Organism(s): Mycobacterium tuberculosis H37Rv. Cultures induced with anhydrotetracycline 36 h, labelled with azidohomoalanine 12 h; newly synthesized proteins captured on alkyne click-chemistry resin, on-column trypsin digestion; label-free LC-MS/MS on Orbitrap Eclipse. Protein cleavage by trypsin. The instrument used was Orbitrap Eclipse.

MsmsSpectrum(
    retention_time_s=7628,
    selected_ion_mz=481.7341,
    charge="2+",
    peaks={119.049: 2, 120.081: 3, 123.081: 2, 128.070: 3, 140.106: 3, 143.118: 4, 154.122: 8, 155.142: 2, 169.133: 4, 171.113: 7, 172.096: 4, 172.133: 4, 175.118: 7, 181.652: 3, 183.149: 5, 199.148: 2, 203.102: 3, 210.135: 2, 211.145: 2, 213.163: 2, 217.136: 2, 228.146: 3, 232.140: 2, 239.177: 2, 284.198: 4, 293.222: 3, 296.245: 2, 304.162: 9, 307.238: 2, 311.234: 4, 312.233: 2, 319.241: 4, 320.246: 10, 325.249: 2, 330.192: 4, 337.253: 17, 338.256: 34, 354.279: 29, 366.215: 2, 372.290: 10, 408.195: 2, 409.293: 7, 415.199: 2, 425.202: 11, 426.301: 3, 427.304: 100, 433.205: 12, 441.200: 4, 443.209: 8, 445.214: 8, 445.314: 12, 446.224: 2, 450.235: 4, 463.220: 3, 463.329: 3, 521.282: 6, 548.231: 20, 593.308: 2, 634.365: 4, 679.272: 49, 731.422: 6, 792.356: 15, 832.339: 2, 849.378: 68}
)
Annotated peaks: 175.118 y1+ | 304.162 y2+ | 433.205 y3+ | 548.231 y4+ | 679.272 y5+ | 792.356 y6+ | 849.378 y7+ | 171.113 b2+ | 284.198 b3+ | 143.118 a2+
Possible peptides:
1. IGIMDEER (prob. 0.99)
PTMs: none
Theoretical neutral mass: 961.4539 Da
Mass error: -0.2 ppm
Explained intensity: 34%
Source protein: Malate synthase G (glcB, P9WK17)
Position in protein: 429-436
Protein's organism: Mycobacterium tuberculosis
Precursor neutral mass: 961.454 Da